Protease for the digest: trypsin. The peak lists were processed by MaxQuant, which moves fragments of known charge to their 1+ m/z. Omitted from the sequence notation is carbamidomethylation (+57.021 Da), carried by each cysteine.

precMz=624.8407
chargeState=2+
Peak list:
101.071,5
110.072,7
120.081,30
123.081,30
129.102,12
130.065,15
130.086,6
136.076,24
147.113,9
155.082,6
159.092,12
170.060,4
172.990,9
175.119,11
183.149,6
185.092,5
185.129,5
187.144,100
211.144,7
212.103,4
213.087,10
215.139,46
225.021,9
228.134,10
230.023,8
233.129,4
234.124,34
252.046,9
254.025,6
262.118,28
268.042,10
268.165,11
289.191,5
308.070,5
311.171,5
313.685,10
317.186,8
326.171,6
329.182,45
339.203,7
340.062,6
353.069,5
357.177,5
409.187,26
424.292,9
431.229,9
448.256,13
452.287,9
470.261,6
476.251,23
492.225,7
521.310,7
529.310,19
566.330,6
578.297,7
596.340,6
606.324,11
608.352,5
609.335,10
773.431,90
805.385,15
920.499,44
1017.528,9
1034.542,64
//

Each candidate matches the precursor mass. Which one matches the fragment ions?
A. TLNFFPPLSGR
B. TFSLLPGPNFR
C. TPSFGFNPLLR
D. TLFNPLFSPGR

Selected: A, TLNFFPPLSGR.

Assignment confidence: 0.99
Fragment annotation: Imm-F at 120.081; y1 at 175.119; int. PL-CO at 183.149; a2 at 187.144; int. PL at 211.144; b2 at 215.139; int. LN at 228.134; int. NF-CO at 234.124; int. NF at 262.118; b3-H2O at 311.171; y6++ at 313.685; b3 at 329.182; int. NFF at 409.187; a4 at 448.256; b4 at 476.251; y5 at 529.310; y6-H2O at 608.352; y6-NH3 at 609.335; y7 at 773.431; y8 at 920.499; y9 at 1034.542